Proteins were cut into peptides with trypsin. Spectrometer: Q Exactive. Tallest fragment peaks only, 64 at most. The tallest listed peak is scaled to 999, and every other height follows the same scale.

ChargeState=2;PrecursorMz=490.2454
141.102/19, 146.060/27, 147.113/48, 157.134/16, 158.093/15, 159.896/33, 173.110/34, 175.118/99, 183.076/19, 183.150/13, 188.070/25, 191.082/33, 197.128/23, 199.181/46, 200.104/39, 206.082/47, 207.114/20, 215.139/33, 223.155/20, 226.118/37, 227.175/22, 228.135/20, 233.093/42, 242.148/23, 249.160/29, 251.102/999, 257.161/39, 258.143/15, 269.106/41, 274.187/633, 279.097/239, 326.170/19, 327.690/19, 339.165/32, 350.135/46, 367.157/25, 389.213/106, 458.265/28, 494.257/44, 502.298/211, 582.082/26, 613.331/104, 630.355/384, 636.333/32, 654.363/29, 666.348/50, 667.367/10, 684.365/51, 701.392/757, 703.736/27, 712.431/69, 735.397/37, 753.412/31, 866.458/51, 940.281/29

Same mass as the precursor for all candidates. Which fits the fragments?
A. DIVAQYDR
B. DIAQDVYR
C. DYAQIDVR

Answer: C

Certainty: confident, 99%
Peak labels: 251.102 is a2, 701.392 is y6, 274.187 is y2, 630.355 is y5, 279.097 is b2, 502.298 is y4, 389.213 is y3, 613.331 is y5-NH3, 175.118 is y1, 684.365 is y6-NH3, 350.135 is b3, 257.161 is y2-NH3, 200.104 is internal AQ, 242.148 is internal QI, 158.093 is y1-NH3